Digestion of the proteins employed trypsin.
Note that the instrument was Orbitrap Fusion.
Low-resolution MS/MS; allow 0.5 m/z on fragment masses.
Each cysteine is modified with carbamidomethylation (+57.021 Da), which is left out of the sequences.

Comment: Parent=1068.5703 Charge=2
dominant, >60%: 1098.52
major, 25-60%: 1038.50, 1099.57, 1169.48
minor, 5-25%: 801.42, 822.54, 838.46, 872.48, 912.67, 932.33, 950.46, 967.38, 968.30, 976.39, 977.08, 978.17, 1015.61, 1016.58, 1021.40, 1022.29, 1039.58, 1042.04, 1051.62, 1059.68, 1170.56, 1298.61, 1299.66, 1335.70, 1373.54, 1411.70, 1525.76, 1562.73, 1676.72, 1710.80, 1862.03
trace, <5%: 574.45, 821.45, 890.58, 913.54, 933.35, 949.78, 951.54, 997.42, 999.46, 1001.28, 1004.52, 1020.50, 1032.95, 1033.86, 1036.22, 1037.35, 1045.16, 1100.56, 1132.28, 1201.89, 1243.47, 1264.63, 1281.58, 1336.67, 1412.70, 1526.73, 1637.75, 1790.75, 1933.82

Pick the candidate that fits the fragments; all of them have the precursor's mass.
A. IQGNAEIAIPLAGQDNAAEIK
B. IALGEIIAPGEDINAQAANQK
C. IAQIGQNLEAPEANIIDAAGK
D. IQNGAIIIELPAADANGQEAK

C, that is, IAQIGQNLEAPEANIIDAAGK. b and y ions with a match: 2 for A, 4 for B, 20 for C and 1 for D.

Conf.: 99%
Annotation:
| m/z | ion |
|---|---|
| 801.42 | y8+ |
| 821.45 | b8-NH3+ |
| 838.46 | b8+ |
| 872.48 | y9+ |
| 912.67 | y18++ |
| 950.46 | b9-NH3+ |
| 951.54 | b9-NH3+ isotope |
| 967.38 | b9+ |
| 968.30 | b9+ isotope |
| 976.39 | y19++ |
| 1020.50 | b10-H2O+ |
| 1021.40 | b10-NH3+ |
| 1022.29 | b10-NH3+ isotope |
| 1038.50 | b10+ |
| 1039.58 | b10+ isotope |
| 1059.68 | precursor-H2O++ |
| 1098.52 | y11+ |
| 1099.57 | y11+ isotope |
| 1169.48 | y12+ |
| 1170.56 | y12+ isotope |
| 1264.63 | b12+ |
| 1281.58 | y13-NH3+ |
| 1298.61 | y13+ |
| 1299.66 | y13+ isotope |
| 1335.70 | b13+ |
| 1336.67 | b13+ isotope |
| 1411.70 | y14+ |
| 1412.70 | y14+ isotope |
| 1525.76 | y15+ |
| 1526.73 | y15+ isotope |
| 1562.73 | b15+ |
| 1710.80 | y17+ |
| 1790.75 | b17+ |
| 1862.03 | b18+ |